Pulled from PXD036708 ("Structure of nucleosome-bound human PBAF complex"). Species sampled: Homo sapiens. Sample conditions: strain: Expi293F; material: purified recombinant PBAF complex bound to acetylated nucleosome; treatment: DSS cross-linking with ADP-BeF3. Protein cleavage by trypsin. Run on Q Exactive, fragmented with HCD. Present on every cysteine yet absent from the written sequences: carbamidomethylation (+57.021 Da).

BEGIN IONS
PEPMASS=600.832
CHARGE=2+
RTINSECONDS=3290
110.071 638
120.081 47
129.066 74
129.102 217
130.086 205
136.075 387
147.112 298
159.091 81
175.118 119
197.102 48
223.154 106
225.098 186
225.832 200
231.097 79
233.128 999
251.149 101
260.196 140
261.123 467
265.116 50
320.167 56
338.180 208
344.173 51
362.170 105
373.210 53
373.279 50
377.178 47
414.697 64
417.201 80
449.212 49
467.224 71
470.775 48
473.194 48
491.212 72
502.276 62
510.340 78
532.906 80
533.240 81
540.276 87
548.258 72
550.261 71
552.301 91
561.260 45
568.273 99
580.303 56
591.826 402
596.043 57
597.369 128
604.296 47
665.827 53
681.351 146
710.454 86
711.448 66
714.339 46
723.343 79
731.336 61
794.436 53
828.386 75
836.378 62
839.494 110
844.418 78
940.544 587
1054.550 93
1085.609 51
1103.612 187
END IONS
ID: PYTELSHIIK (99%)
Elemental formula: C56H89N13O16
Matched intensity: 74%
Bonds covered: 9 of 9
From protein: Histone acetyltransferase KAT2A (KAT2A, Q92830)
Protein positions: 660-669
Observed mass: 1199.649 Da
Order taken from the database: none
Peak annotations: H immonium 110.07, y1-H2O 129.10, y1-NH3 130.09, Y immonium 136.08, y1 147.11, internal SH-CO 197.10, internal HI-CO 223.15, internal SH 225.10, internal TE 231.10, a2 233.13, internal HI 251.15, y2 260.20, b2 261.12, internal YT 265.12, internal LSH 338.18, b3 362.17, y3 373.28, b7++ 414.70, internal ELSH 467.22, y8++ 470.78, b4 491.21, y4 510.34, y9++ 552.30, precursor-H2O++ 591.83, y5 597.37, b5 604.30, y6 710.45, b7 828.39, y7 839.49, y8 940.54, b9 1054.55, y9 1103.61